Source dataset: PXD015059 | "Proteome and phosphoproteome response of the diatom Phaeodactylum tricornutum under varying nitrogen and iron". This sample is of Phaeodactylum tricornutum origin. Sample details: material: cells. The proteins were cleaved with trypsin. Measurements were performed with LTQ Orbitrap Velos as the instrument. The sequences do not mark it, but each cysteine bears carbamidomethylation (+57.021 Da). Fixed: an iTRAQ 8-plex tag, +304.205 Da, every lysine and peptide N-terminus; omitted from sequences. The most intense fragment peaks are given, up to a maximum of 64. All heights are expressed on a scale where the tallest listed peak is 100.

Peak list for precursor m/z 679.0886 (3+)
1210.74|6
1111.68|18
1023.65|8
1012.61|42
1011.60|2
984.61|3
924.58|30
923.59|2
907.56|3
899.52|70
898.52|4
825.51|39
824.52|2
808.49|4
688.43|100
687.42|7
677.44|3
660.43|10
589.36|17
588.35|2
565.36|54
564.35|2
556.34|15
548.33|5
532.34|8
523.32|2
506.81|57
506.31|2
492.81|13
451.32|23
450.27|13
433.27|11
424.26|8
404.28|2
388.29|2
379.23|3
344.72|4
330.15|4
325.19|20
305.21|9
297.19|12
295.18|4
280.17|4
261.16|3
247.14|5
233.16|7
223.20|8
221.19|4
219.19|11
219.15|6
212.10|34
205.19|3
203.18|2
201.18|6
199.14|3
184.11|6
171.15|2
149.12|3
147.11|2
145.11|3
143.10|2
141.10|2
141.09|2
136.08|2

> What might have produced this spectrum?
* QVGVPNIVVFLNK (confident, 99%)

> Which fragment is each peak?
{"688.43": "b4", "899.52": "b6", "565.36": "y2", "1012.61": "b7", "825.51": "y4", "212.10": "int(PN)", "924.58": "y5", "451.32": "y1", "325.19": "int(PNI)", "1111.68": "b8", "589.36": "b3", "433.27": "b1", "660.43": "y3-H2O", "305.21": "cleaved tag", "532.34": "b2", "424.26": "int(VPNI)", "1023.65": "y6", "233.16": "int(FL-CO)", "1210.74": "b9", "219.15": "int(VF-CO)", "184.11": "int(PN-CO)", "247.14": "int(VF)", "548.33": "y2-NH3", "808.49": "y4-NH3", "261.16": "int(FL)", "984.61": "a7", "907.56": "y5-NH3", "199.14": "int(VV)", "523.32": "int(PNIVV)", "171.15": "int(VV-CO)"}

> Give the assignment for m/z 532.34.
m/z 532.34 is due to b2, that is, the first 2 residues (QV), charge 1+.

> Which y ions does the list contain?
y1, y2, y4, y5 and y6.

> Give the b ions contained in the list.
b1, b2, b3, b4, b6, b7, b8 and b9.

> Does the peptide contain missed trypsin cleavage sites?
No, none.